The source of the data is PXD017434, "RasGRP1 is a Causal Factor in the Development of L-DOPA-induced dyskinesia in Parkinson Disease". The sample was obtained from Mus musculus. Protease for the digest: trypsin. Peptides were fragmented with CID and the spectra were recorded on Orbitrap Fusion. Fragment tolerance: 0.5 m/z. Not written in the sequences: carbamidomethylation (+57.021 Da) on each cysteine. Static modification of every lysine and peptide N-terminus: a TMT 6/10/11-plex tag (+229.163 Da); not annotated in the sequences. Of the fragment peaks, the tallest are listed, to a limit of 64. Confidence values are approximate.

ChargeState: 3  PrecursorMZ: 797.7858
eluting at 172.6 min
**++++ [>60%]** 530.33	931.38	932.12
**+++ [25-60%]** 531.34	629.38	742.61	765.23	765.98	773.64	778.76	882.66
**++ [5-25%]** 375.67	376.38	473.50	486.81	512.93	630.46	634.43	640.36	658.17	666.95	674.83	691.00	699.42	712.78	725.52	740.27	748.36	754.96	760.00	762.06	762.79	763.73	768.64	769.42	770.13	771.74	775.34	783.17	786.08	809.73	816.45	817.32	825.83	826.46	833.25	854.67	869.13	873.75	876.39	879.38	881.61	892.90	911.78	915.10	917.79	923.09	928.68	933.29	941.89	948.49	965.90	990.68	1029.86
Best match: RGSALGIGAVEES[Phospho]LIVPGK
Probability: 0.50
Close rivals: RGS[Phospho]ALGIGAVEESLIVPGK [0.30]
Source protein: Rap1 GTPase-activating protein (Rap1gap, A2ALS7)
Protein's organism: Mus musculus
Annotation (first sequence): 530.33 -> y3 or b3, 629.38 -> y4, 742.61 -> y5, 765.23 -> parent-H3PO4+++, 630.46 -> y4 iso1, 771.74 -> b6, 376.38 -> y1, 825.83 -> b14++, 725.52 -> y5-NH3, 760.00 -> b13-H2O++, 833.25 -> b15-H3PO4++, 762.06 -> y13-H3PO4++